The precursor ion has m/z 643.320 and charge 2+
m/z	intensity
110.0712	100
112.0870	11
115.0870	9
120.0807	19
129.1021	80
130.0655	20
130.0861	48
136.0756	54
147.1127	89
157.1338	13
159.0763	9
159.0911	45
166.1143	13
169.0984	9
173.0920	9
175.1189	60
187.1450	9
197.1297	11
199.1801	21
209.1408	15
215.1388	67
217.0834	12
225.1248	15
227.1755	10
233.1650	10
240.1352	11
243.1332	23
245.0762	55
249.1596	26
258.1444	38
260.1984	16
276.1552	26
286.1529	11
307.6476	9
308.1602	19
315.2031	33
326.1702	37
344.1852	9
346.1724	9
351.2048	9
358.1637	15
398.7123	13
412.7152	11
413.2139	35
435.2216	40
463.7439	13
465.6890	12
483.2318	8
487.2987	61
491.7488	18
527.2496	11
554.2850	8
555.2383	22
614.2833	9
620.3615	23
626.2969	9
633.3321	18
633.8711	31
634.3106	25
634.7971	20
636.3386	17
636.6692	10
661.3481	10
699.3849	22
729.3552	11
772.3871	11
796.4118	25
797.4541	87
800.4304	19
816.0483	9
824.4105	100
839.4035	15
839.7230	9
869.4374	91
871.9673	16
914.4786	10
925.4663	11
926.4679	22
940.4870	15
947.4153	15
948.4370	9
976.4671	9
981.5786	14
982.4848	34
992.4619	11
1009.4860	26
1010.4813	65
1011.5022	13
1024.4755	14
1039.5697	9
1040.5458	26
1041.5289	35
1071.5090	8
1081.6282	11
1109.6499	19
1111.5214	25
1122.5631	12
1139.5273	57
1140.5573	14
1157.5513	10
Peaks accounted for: 112.0870 -> Imm-R-NH3 | 129.1021 -> y1-H2O | 130.0861 -> y1-NH3 | 136.0756 -> Imm-Y | 147.1127 -> y1 | 159.0911 -> Imm-W | 249.1596 -> a2 | 258.1444 -> y2-H2O | 276.1552 -> y2 | 634.3106 -> prec-H2O^2+ | 661.3481 -> b5 | 796.4118 -> a6 | 824.4105 -> b6 | 982.4848 -> a7 | 992.4619 -> b7-H2O | 1009.4860 -> y7 | 1010.4813 -> b7 | 1122.5631 -> y8 | 1139.5273 -> b8
Call: YLNRNYWEK (prob. 99%)
Chemical formula: C60H84N16O16
Calculated monoisotopic mass: 1284.6251 Da
Bond coverage: 6 of 8
Measured neutral mass: 1284.625 Da

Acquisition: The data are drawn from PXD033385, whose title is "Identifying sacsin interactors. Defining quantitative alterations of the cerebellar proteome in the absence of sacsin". Species listed for the study: Homo sapiens and Mus musculus. Sample details: strain: C57BL/6; material: cerebellum; genotype: wild type; extract: whole tissue lysate (8 M urea); method: Orbitrap Exploris 480. The sample was digested using trypsin. Fragmentation type: HCD.